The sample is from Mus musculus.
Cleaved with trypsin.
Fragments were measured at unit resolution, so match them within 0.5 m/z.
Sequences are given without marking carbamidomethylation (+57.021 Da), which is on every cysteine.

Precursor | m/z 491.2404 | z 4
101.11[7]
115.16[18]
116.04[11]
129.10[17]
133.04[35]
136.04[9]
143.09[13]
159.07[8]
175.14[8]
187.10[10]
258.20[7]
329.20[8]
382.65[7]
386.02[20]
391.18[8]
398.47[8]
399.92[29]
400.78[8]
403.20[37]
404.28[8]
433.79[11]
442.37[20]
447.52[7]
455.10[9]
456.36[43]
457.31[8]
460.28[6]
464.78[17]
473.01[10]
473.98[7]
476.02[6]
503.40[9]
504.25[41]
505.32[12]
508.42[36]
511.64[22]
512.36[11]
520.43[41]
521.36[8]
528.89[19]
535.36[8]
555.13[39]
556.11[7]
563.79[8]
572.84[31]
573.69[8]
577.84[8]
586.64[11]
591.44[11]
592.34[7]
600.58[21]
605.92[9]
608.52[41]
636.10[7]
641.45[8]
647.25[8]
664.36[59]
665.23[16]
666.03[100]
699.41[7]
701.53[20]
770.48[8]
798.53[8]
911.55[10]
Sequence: KDNRGNLLQCVCTGNGR (0.99)
Mods: only the fixed ones | Chemical formula: C76H132N30O27S2 | Intensity explained: 35% | Bond coverage: 8 of 16 | Organism: Mus musculus
Marked peaks: 175.14: y(1) +R | 403.20: y(4) +GNG | 504.25: y(5) +T | 664.36: y(6) +C | 798.53: b(7) | 399.92: b(7)(2+) | 911.55: b(8) +L | 456.36: b(8)(2+) | 520.43: b(9)(2+) +Q | 600.58: b(10)(2+) +C | 433.79: b(11)(3+) +V | 329.20: y(3)-NH3 | 647.25: y(6)-NH3 | 591.44: b(10)-H2O(2+) | 101.11: a(1) | 404.28: y(4) 13C | 505.32: y(5) 13C | 665.23: y(6) 13C